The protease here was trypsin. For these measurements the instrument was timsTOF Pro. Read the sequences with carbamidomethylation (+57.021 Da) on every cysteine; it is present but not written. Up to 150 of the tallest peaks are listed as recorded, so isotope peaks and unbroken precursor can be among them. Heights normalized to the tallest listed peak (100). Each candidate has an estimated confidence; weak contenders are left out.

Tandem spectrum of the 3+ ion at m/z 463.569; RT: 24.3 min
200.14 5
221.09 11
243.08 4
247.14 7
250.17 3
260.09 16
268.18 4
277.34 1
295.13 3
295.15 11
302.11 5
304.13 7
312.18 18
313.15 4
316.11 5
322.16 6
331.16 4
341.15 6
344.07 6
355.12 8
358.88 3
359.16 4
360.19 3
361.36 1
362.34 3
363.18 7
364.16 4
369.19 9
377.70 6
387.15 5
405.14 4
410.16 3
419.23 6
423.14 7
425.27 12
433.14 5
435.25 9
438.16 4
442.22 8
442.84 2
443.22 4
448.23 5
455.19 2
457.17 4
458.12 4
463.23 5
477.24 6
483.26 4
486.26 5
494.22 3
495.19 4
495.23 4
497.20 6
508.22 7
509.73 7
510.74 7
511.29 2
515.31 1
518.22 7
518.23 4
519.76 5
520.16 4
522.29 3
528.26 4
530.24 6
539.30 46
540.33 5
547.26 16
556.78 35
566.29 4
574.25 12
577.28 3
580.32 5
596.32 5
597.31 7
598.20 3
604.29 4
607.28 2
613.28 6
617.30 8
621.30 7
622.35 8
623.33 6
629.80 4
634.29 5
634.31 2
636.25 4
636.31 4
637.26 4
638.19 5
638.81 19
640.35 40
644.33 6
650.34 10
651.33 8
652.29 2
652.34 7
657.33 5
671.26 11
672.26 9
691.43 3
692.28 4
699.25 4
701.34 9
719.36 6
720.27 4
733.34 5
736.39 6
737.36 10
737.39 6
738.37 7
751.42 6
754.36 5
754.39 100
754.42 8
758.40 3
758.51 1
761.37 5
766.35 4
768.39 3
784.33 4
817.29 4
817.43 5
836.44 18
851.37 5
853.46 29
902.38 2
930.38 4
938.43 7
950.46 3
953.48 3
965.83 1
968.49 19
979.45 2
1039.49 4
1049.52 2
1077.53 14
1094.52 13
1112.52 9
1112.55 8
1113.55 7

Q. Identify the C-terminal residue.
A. Residue: arginine (R).

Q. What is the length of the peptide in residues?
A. 12 residues long.

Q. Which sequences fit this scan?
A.
1. LYGSDVNTNIHR (0.99)

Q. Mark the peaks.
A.
* 221.09 = internal YG
* 260.09 = internal GSD
* 295.15 = y2-NH3
* 312.18 = y2
* 359.16 = internal GSDV
* 369.19 = y6-NH3 2+
* 377.70 = y6 2+
* 425.27 = y3
* 443.22 = internal NTNI
* 518.23 = b5-H2O
* 519.76 = y9-NH3 2+
* 528.26 = y9 2+
* 539.30 = y4
* 556.78 = y10 2+
* 617.30 = b6-H2O
* 622.35 = y5-H2O
* 623.33 = y5-NH3
* 629.80 = y11-NH3 2+
* 640.35 = y5
* 736.39 = y6-H2O
* 737.36 = y6-NH3
* 738.37 = y6-NH3 13C
* 754.39 = y6
* 836.44 = y7-NH3
* 853.46 = y7
* 950.46 = y8-H2O
* 968.49 = y8
* 1049.52 = a10
* 1077.53 = b10
* 1094.52 = y10-H2O
* 1112.55 = y10
* 1113.55 = y10 13C

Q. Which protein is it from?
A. Translocation and assembly module TamB C-terminal domain-containing protein (Fjoh_4592, A5FB26), residues 169 to 180.

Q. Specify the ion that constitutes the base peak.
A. What appears at m/z 754.39 is y6, namely the last 6 residues (NTNIHR), charge 1+.

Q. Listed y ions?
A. y2, y3, y4, y5, y6, y7, y8, y9 and y10.